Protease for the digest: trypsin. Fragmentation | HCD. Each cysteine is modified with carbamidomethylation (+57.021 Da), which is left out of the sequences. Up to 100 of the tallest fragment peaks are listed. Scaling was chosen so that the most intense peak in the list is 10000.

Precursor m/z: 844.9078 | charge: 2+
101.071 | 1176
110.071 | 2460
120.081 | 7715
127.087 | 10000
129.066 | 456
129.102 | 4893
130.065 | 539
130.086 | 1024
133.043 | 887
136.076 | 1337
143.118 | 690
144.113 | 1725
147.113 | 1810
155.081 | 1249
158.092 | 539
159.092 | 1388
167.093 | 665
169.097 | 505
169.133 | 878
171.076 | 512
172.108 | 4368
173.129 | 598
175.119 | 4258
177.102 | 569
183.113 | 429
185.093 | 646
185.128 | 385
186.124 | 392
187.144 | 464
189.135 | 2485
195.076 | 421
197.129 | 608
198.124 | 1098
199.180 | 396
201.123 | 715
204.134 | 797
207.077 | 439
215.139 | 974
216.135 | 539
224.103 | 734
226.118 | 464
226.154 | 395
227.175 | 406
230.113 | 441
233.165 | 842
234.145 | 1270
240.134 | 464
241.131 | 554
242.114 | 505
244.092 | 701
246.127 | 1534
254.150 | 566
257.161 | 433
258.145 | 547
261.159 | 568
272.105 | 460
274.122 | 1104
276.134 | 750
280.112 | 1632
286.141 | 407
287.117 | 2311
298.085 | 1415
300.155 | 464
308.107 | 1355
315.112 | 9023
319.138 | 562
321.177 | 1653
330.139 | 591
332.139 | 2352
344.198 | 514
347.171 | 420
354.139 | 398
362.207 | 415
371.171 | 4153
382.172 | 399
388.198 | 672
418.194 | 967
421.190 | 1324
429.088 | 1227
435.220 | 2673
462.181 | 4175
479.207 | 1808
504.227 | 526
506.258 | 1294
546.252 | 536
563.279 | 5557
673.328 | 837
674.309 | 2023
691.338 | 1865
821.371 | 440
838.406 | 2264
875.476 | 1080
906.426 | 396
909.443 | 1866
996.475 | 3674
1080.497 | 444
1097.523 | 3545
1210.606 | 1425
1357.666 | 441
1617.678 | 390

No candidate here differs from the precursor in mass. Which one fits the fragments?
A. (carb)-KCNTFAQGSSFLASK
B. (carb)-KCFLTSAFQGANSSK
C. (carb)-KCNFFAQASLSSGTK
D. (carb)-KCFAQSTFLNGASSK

B
For the b and y ions, the match counts are 5 for A, 16 for B, 4 for C and 10 for D.

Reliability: 98%
Peak identities: 147.113 = y1, 234.145 = y2, 321.177 = y3, 435.220 = y4, 506.258 = y5, 563.279 = y6, 691.338 = y7, 838.406 = y8, 909.443 = y9, 996.475 = y10, 1097.523 = y11, 1210.606 = y12, 1357.666 = y13, 172.108 = b1, 332.139 = b2, 479.207 = b3, 129.102 = y1-H2O, 130.086 = y1-NH3, 216.135 = y2-H2O, 418.194 = y4-NH3, 546.252 = y6-NH3, 673.328 = y7-H2O, 674.309 = y7-NH3, 1080.497 = y11-NH3, 315.112 = b2-NH3, 462.181 = b3-NH3, 144.113 = a1, 129.066 = int. GA, 187.144 = int. LT-CO, 197.129 = int. LT-H2O, 215.139 = int. LT, 233.165 = int. FL-CO, 261.159 = int. FL, 276.134 = int. FQ, 280.112 = int. CF-CO, 308.107 = int. CF, 330.139 = int. GANS, 344.198 = int. FLT-H2O, 347.171 = int. AFQ, 362.207 = int. FLT, 421.190 = int. CFL, 101.071 = imm. Q, 120.081 = imm. F, 133.043 = imm. C(cam)